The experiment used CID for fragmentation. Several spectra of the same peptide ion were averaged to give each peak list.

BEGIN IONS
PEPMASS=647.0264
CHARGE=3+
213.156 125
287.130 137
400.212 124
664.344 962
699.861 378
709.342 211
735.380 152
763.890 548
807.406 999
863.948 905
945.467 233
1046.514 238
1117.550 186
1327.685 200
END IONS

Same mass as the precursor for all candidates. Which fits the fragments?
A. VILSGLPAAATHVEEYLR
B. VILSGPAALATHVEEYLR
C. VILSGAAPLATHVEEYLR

Best fit: C

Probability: 99%
Peak labels: b2 213.156, int. SGAA 287.130, y11(2+) 664.344, y12(2+) 699.861, y5 709.342, y13(2+) 735.380, y14(2+) 763.890, y15(2+) 807.406, y16(2+) 863.948, y7 945.467, y8 1046.514, y9 1117.550, y11 1327.685